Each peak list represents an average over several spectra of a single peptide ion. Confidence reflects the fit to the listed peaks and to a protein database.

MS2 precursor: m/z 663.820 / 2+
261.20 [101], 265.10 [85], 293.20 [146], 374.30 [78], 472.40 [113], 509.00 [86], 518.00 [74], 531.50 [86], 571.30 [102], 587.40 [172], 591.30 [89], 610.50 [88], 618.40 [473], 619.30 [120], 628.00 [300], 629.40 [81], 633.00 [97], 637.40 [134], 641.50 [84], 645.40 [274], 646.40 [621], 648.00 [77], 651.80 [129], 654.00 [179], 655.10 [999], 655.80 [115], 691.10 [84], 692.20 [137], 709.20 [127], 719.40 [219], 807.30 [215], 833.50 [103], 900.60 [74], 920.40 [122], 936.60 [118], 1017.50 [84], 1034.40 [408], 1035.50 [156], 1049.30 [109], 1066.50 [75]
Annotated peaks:
261.20,y2 +NK
374.30,y3 +L
618.40,y5 +PF
719.40,y6 +T
833.50,y7 +N
920.40,y8 +S
1034.40,y9 +N
518.00,y9(2+)
293.20,b2 +YE
709.20,b6
1066.50,b9 +PFL
1017.50,y9-17
591.30,b5-17
692.20,b6-17
265.10,a2
655.10,p-18(2+)
619.30,y5 iso1
1035.50,y9 iso1
Best match: YENSNTPFLNK (99%)
PTMs: none; Chemical formula: C59H87N15O20; Monoisotopic mass: 1325.6252 Da; Protein: Aspartyl aminopeptidase 1 (ape4, O36014); Position in protein: 356-366; Organism: Schizosaccharomyces pombe; Order not shown by the fragments: Y1-E2, P7-F8, N10-K11

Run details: Organism(s): Schizosaccharomyces pombe. Precursor fragmentation: CID. Fragment m/z values are accurate only to about 0.5.